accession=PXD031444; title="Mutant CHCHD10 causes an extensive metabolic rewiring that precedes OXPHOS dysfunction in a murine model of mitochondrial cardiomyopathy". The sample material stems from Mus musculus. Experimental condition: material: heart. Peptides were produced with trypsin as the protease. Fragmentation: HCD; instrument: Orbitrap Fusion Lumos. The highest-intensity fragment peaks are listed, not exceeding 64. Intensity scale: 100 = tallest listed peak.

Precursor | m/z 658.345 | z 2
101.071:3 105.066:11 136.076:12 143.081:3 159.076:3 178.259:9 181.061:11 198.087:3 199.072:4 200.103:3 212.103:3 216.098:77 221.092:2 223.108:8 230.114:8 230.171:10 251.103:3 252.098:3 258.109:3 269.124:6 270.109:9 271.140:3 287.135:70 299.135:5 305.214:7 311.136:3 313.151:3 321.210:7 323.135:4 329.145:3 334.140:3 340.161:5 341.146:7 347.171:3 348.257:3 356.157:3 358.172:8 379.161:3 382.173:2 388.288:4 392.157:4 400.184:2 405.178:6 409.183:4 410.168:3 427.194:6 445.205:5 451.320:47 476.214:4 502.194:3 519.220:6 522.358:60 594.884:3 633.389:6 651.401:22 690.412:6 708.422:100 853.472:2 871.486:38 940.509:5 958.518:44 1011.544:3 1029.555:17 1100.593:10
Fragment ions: y1+ 451.32, y2+ 522.36, y3+ 651.40, y4+ 708.42, y5+ 871.49, y6+ 958.52, y7+ 1029.56, y8+ 1100.59, b2+ 216.10, b3+ 287.14, b4+ 358.17, b5+ 445.21, y3-H2O+ 633.39, y4-H2O+ 690.41, y5-H2O+ 853.47, y6-H2O+ 940.51, y7-H2O+ 1011.54, b2-H2O+ 198.09, b2-NH3+ 199.07, b3-H2O+ 269.12, b3-NH3+ 270.11, b4-H2O+ 340.16, b4-NH3+ 341.15, b5-H2O+ 427.19, AA internal 143.08, AS internal 159.08, QA internal 200.10, AAS-H2O internal 212.10, YG internal 221.09, SY-CO internal 223.11, AAS internal 230.11, SY internal 251.10, GEA internal 258.11, QAA internal 271.14, ASYG internal 379.16, imm. Q 101.07, imm. Y 136.08, cleaved tag 305.21
Candidate sequences: {"SQAASYGEAK[TMTpro]": "99%"}
Formula: C50[13C]7H91N13[15N]2O20
From protein: Myomesin 2 (Myom2, Q14BI5)
Organism: Mus musculus